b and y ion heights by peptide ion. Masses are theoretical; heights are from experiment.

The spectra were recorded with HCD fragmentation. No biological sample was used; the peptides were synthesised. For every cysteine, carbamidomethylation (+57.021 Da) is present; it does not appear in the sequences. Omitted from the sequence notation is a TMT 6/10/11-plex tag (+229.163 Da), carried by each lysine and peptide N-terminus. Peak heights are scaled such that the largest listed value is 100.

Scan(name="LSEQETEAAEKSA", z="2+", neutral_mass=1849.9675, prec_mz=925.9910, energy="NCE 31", mzs=np.array([343.254,430.286,534.345,559.329,663.387,687.387,734.425,805.462,816.430,837.951,881.467,1035.552,1046.520,1117.557,1292.653,1508.728]), intensities=np.array([100,25,75,50,25,25,50,50,50,100,75,50,50,25,25,25]), label=["b1","b2","y3","b3","y4","b4","y5","y6","b5","b11^2","b12^2","y8","b7","b8","y10","y12"])

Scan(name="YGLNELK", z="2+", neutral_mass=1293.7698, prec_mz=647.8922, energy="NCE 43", mzs=np.array([376.276,393.234,423.268,450.255,489.360,563.339,618.402,677.382,732.445,806.425,845.529,902.551,919.509]), intensities=np.array([100,59,2,71,59,36,21,45,26,51,7,29,15]), label=["y1","b1","y5^2","b2","y2","b3","y3","b4","y4","b5","y5","y6","b6"])

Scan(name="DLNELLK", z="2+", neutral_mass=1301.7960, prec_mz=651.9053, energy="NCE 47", mzs=np.array([345.197,376.276,458.281,489.360,572.324,602.444,701.367,731.486,814.451,845.529,927.535,958.613]), intensities=np.array([100,49,22,21,37,9,48,3,12,4,4,2]), label=["b1","y1","b2","y2","b3","y3","b4","y4","b5","y5","b6","y6"])

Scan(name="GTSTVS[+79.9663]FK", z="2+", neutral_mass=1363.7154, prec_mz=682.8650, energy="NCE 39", mzs=np.array([287.192,376.276,388.239,475.271,523.344,576.319,675.387]), intensities=np.array([48,100,56,51,61,81,40]), label=["b1","y1","b2","b3","y2","b4","b5"])

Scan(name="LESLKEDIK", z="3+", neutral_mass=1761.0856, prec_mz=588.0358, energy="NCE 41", mzs=np.array([343.254,376.276,472.297,489.360,515.339,545.847,559.329,579.860,602.389,604.387,637.374,645.905,672.413,693.916,710.427,733.429,1090.687,1273.740]), intensities=np.array([32,58,47,100,10,7,35,13,7,26,90,20,23,5,22,28,5,4]), label=["b1","y1","b2","y2","b5^2","y5^2","b3","b6^2","y6^2","y3","b7^2","y7^2","b4","b8^2","y8^2","y4","y5","b7"])

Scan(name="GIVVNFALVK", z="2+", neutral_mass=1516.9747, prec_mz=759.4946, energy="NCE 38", mzs=np.array([287.192,376.276,400.276,475.344,499.344,588.428,598.413,659.465,712.456,806.534,859.524,920.577,930.561,1019.645,1043.645,1118.714,1142.714,1231.798]), intensities=np.array([44,100,91,46,85,30,43,27,42,16,23,24,29,17,18,10,11,2]), label=["b1","y1","b2","y2","b3","y3","b4","y4","b5","y5","b6","y6","b7","y7","b8","y8","b9","y9"])

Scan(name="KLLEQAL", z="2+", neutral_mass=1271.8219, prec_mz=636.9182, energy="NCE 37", mzs=np.array([132.102,203.139,331.198,471.823,535.852,571.371,587.428,700.512,813.596,942.639,1070.697]), intensities=np.array([7,6,2,75,100,37,11,6,6,10,2]), label=["y1","y2","y3","b4^2","b5^2","b6^2","b1","b2","b3","b4","b5"])